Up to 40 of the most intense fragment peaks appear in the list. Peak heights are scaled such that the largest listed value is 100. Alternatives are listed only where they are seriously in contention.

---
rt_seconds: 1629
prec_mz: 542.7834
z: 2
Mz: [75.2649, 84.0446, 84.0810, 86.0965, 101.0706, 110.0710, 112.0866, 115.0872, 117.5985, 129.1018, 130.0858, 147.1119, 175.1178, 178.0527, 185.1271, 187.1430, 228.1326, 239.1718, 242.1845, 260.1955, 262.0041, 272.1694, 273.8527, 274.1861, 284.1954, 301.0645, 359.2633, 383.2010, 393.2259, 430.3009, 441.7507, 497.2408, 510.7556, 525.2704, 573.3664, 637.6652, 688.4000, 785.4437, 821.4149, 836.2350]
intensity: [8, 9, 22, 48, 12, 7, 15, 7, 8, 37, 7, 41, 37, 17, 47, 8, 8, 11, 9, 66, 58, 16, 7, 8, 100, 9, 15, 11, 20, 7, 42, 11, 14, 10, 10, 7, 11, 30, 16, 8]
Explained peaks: immonium R-NH3 at 112.0866, y1 at 175.1178, y2 at 274.1861, y7++ at 393.2259, y8++ at 441.7507, y5 at 573.3664, y6 at 688.4000, y7 at 785.4437
Best match: SDPPDTVVVR
Confidence: confident, 99%
Modified residues: none
Formula: C46H77N13O17
Monoisotopic mass: 1083.5560 Da
Share of listed intensity explained: 21%
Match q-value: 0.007
Protein's organism: Nitrospira moscoviensis
Precursor neutral mass: 1083.552 Da
Order not shown by the fragments: S1-D2, T6-V8

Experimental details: The sample under study is from Nitrospira moscoviensis. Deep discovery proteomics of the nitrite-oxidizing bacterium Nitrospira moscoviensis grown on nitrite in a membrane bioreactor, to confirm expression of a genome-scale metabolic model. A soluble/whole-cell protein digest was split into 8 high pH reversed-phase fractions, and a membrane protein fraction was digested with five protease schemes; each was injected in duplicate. The sample: run type: fraction series; strain: M-1; genome: NZ_CP011801.1; material: cells; medium: NOB mineral salts medium with nitrite; setting: membrane bioreactor, steady state; extract: soluble protein fraction, high pH reversed-phase fractionated; fraction: high pH fraction 2. The enzyme used for digestion was trypsin. For these measurements the instrument was Q Exactive.